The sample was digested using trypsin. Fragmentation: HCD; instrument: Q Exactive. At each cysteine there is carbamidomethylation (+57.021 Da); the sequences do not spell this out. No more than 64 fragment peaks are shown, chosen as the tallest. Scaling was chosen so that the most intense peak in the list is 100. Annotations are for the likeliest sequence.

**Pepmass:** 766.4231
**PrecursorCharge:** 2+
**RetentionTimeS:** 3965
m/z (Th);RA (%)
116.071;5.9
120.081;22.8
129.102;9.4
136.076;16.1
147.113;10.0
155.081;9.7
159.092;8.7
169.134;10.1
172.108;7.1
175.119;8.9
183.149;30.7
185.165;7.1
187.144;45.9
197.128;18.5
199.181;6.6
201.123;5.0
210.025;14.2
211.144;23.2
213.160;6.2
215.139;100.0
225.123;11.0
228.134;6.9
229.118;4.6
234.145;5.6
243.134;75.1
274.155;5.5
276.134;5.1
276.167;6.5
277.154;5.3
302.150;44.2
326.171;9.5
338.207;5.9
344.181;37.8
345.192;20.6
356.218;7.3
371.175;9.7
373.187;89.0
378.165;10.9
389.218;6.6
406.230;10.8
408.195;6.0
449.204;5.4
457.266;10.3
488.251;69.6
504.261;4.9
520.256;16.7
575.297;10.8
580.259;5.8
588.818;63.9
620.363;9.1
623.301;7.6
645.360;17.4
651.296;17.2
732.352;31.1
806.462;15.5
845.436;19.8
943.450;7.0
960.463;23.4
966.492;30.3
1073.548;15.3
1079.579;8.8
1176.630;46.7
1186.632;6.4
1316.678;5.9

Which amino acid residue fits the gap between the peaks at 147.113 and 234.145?
The gap comes to 87.032. The residue that fits is serine (S), residue mass 87.032.

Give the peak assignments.
147.113 [y1 +K], 234.145 [y2 +S], 406.230 [y4 +TA], 620.363 [y6 +TI], 806.462 [y8 +SV], 966.492 [y9 +C], 1079.579 [y10 +L], 1176.630 [y11 +P], 588.818 [y11²⁺], 645.360 [y12²⁺ +L], 243.134 [b2 +EI], 356.218 [b3 +L], 129.102 [y1-H2O], 225.123 [b2-H2O], 338.207 [b3-H2O], 215.139 [a2], 371.175 [internal PLC]

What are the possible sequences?
EILPLCSVTITASK
Confidence in the match: very strong

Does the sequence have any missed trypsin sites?
Missed sites: 0.

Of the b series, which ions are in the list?
b2 and b3.

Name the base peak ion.
The peak at m/z 215.139 is assigned to a2, which represents the first 2 residues (EI), charge 1+, minus CO.

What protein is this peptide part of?
Glycosyl transferase family 1 domain-containing protein (PLOB_00045706, A0ABN8N6B5), residues 402 to 415.